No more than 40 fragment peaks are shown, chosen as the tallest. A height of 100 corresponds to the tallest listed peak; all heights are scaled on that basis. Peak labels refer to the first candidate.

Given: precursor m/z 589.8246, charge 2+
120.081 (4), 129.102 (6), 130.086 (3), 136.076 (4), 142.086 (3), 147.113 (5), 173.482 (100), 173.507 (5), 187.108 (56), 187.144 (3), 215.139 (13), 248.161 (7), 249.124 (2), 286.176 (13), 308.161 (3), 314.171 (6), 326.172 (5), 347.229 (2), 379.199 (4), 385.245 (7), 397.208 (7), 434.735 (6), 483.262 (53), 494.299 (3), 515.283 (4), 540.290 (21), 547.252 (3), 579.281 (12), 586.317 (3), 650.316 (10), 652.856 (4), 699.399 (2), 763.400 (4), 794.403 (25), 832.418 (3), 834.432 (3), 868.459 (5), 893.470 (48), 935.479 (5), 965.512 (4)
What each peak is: 120.081 is immonium F; 129.102 is y1-H2O; 130.086 is y1-NH3; 147.113 is y1; 248.161 is y2; 286.176 is b2; 347.229 is y3; 385.245 is b3; 494.299 is y4; 540.290 is y9++; 794.403 is y7; 832.418 is b7; 893.470 is y8
Peptide matches:
* VK(cm)VGNEFVTK | 75%

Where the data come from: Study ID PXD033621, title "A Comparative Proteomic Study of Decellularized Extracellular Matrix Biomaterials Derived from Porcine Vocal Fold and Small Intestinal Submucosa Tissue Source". The material is from Sus scrofa. Recorded for this sample: material: vocal fold; treatment: native (not decellularized). Proteins were subjected to digestion with trypsin. The instrument used was Orbitrap Fusion.